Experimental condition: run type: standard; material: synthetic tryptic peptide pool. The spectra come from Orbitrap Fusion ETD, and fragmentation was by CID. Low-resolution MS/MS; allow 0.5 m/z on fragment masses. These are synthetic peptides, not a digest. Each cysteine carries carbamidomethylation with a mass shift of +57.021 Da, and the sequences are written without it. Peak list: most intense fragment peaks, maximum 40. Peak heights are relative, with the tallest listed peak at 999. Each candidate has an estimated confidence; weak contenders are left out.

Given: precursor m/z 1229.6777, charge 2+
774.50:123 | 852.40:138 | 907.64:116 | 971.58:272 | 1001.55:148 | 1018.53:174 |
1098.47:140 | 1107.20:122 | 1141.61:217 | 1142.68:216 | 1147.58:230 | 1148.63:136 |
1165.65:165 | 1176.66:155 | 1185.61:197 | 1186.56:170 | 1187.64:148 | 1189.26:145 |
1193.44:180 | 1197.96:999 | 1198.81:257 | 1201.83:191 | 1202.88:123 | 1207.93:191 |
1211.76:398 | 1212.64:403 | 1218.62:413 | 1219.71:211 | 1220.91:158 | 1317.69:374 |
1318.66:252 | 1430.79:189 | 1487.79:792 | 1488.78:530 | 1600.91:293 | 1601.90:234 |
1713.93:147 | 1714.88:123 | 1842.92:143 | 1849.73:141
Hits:
* VKQM(+15.99)IEIIGLVAEEDLQSLSVK: 99%
Elemental formula: C108H188N26O36S | Calculated mass: 2457.3400 Da | Matched intensity: 53% | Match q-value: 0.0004 | Precursor neutral mass: 2457.341 Da
Labelled peaks: y7 at 774.50; b8 at 971.58; y9-NH3 at 1001.55; y9 at 1018.53; b20^2 or y20-H2O^2 at 1107.20; b10 at 1141.61; y10 at 1147.58; y10 isotope at 1148.63; y11 at 1218.62; y11 isotope at 1219.71; y12 at 1317.69; y12 isotope at 1318.66; y13 at 1430.79; y14 at 1487.79; y14 isotope at 1488.78; y15 at 1600.91; y15 isotope at 1601.90; y16 at 1713.93; y16 isotope at 1714.88; y17 at 1842.92